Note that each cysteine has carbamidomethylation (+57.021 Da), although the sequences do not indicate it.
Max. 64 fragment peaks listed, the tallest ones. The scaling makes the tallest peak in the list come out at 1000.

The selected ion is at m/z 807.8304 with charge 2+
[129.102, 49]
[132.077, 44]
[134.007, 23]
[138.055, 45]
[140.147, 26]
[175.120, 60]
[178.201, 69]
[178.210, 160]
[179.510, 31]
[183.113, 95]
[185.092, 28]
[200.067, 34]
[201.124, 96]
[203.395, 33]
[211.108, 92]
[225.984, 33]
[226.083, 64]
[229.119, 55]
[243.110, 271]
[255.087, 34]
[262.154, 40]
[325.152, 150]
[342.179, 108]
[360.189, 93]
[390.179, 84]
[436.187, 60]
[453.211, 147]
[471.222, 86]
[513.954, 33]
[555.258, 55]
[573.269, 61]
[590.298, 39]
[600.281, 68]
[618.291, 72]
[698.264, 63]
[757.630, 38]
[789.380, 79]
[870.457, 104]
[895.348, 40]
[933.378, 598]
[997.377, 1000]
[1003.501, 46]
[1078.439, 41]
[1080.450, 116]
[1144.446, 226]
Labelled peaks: 175.120 is y1, 698.264 is y5, 997.377 is y8, 1144.446 is y9, 229.119 is b2, 471.222 is b4, 618.291 is b5, 933.378 is y8-CH4SO, 1080.450 is y9-CH4SO, 211.108 is b2-H2O, 325.152 is b3-H2O, 453.211 is b4-H2O, 600.281 is b5-H2O, 201.124 is a2, 590.298 is a5, 185.092 is internal-PS, 243.110 is internal-NQ, 342.179 is internal-VNQ, 390.179 is internal-NQF
Best match: EVNQFPSDSECM[+15.9949]R [90%]
Chemical formula: C64H99N19O26S2
Monoisotopic mass: 1613.6450 Da
Precursor error: +0.8 ppm
Intensity explained: 70%
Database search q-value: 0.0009
Protein: Ankyrin repeat domain-containing protein 17 (ANKRD17, O75179)
Protein's organism: Homo sapiens
Order not shown by the fragments: E1-V2, N3-Q4, P6-D8, S9-M12

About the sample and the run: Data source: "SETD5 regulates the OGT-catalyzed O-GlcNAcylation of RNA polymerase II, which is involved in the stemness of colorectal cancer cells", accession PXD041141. Taxon: Homo sapiens. The sample: material: cells; genotype: overexpression of Flag-tagged SETD5 and OGT; treatment: Thiamet-G (OGA inhibitor); extract: anti-FLAG immunoprecipitation, SETD5 gel band in-gel tryptic digest. The digest was prepared with trypsin. Spectra from Orbitrap Fusion Lumos, fragmentation method HCD.